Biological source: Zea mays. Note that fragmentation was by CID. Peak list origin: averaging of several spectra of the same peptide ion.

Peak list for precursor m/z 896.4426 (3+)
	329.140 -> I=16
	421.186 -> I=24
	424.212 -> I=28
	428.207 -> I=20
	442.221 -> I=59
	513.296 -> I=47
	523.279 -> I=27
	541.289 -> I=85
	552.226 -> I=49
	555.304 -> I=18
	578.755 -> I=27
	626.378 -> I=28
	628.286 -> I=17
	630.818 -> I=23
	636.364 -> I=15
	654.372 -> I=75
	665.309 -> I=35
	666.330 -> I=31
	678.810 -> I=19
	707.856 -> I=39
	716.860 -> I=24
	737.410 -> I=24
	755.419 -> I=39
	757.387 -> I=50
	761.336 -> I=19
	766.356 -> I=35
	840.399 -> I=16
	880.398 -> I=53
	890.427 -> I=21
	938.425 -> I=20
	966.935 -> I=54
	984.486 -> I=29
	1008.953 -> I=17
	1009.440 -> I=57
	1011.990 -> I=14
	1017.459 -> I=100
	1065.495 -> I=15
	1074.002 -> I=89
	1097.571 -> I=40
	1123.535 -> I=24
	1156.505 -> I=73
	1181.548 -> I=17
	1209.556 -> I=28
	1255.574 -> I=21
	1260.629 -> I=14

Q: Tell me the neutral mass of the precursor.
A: Neutral mass = 3 × (m/z − 1.00728) = 2686.306 Da.

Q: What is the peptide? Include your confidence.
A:
#1 LGVGDVITGGDLYATVFENTLMQHH: high

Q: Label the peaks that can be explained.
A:
  421.186 y3
  552.226 y4
  665.309 y5
  766.356 y6
  880.398 y7
  1009.440 y8
  1156.505 y9
  578.755 y9 2+
  1255.574 y10
  628.286 y10 2+
  678.810 y11 2+
  938.425 y16 2+
  966.935 y17 2+
  1017.459 y18 2+
  1074.002 y19 2+
  1123.535 y20 2+
  1209.556 y22 2+
  442.221 b5
  541.289 b6
  654.372 b7
  755.419 b8
  984.486 b11
  1097.571 b12
  1260.629 b13
  1008.953 y18-NH3 2+
  1065.495 y19-NH3 2+
  424.212 b5-H2O
  523.279 b6-H2O
  636.364 b7-H2O
  737.410 b8-H2O
  513.296 a6
  626.378 a7
  890.427 p-H2O 3+
  329.140 internal-GVGD

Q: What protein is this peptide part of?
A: V-type proton ATPase catalytic subunit A (P49087), residues 81 to 105.